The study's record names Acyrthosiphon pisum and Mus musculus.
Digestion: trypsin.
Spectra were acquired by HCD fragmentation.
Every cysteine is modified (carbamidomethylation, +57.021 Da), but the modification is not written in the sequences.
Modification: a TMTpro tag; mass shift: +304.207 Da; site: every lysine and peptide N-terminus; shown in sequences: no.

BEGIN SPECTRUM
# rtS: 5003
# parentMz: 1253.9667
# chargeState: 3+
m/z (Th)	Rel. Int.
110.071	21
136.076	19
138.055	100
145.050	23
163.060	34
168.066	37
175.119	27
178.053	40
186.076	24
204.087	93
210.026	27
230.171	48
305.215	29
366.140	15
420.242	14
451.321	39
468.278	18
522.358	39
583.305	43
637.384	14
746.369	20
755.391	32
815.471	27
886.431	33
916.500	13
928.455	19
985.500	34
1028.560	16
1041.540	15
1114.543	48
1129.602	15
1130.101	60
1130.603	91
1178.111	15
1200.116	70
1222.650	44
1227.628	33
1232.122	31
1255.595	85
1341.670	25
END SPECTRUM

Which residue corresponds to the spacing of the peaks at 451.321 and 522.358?
It works out to 71.037, which fits alanine (A) (residue mass 71.037).

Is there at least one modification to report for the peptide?
The answer is yes: oxidation on M11.

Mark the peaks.
451.321 y1 | 522.358 y2 | 637.384 y3 | 928.455 y5 | 1041.540 y6 | 815.471 y9(2+) | 916.500 y11(2+) | 468.278 b1 | 583.305 b2 | 755.391 b4 | 886.431 b5 | 985.500 b6 | 1114.543 b7 | 1227.628 b8 | 1341.670 b9 | 136.076 immonium Y | 305.215 tag ion

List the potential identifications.
  YDATMVEINPM[Oxidation]VEDSDGKVLCMDAK 99%

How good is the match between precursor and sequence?
The mass error is +2.3 ppm, as the calculated m/z is 1253.9638.

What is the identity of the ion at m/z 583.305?
The peak at m/z 583.305 belongs to b2, i.e. the first 2 residues (YD), charge 1+.

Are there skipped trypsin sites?
Total missed: 1 (after K18).